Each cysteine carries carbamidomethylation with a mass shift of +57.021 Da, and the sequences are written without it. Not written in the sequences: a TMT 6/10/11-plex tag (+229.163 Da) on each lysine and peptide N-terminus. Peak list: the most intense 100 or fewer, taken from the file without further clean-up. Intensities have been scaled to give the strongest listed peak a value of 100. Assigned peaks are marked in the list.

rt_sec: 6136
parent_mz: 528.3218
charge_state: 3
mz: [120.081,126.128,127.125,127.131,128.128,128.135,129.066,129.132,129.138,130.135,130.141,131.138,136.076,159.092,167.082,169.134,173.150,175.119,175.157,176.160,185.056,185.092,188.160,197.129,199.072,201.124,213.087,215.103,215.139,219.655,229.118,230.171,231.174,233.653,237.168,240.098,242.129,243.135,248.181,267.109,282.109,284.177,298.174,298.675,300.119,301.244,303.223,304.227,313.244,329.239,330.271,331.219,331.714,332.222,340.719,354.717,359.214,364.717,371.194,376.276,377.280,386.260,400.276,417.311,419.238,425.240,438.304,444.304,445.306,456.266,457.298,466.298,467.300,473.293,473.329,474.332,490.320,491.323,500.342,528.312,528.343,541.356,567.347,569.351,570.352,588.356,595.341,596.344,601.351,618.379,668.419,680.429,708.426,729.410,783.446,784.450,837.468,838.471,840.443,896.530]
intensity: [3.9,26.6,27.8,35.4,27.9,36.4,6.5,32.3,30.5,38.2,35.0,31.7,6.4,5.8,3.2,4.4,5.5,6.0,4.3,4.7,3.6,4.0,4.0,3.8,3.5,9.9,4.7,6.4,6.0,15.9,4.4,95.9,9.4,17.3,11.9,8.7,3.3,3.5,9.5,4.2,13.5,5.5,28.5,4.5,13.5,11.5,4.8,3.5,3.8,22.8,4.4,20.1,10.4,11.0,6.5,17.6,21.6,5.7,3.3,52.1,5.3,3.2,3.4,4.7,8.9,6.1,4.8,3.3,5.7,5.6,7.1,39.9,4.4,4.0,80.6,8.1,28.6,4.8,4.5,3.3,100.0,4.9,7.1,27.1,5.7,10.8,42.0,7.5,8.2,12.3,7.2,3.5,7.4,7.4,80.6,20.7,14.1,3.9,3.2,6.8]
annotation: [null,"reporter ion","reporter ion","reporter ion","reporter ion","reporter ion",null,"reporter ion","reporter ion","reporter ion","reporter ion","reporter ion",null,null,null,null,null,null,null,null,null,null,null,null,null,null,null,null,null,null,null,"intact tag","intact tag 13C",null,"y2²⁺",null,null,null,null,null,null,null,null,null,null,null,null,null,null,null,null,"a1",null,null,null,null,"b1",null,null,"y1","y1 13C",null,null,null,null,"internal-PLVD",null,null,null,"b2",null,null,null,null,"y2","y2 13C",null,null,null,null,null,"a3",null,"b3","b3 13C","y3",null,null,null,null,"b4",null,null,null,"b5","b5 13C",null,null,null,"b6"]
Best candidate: EPLVDIVDPK - 99%
Precursor mass error: +3.3 ppm | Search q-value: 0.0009 | Organism: Mus musculus
Looks chimeric with: VHELEQQNK/3 at m/z 528.30, with b2 466.298, y2 490.320, b3 595.341, y3 618.379, b4 708.426, b5 837.468

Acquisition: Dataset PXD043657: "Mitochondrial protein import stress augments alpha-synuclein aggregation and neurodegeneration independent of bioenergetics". Species sampled: Mus musculus. Sample details: material: spinal cord, Triton X-100 insoluble fraction; extract: 0.5% Triton X-100 insoluble fraction. Digestion protease: trypsin. The experiment used Orbitrap Fusion Lumos as its mass spectrometer.